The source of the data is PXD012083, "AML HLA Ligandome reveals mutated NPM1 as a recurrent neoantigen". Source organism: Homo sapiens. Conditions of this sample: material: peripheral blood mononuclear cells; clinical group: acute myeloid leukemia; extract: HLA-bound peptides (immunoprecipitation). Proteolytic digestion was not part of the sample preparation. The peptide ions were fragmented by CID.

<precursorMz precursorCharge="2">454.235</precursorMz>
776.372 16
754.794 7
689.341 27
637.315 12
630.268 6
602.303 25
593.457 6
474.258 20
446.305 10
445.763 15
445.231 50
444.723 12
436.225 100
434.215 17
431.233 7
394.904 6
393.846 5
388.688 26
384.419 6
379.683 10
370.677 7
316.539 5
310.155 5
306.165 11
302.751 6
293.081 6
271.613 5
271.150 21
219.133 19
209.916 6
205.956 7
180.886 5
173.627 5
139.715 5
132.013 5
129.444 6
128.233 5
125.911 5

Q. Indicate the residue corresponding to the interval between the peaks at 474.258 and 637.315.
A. The gap comes to 163.057. The residue that fits is tyrosine (Y), residue mass 163.063.

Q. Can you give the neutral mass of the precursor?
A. With 1.00728 as the proton mass, (m/z − 1.00728) × 2 = 906.455 Da.

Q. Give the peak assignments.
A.
y2: 219.133
y3: 306.165
y5: 474.258
y6: 637.315
b2: 271.150
b3: 434.215
b5: 602.303
b6: 689.341
b7: 776.372
b7^2: 388.688
b7-H2O^2: 379.683
precursor-H2O^2: 445.231

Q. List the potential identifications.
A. NRYPASSL (near certain, 99%)

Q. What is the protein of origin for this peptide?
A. Transmembrane protein 59 (TMEM59, Q9BXS4), residues 289 to 296.

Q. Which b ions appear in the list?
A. b2, b3, b5, b6 and b7.

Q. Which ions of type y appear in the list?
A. y2, y3, y5 and y6.

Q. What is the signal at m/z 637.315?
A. Peak m/z 637.315 -> y6: the last 6 residues (YPASSL), charge 1+.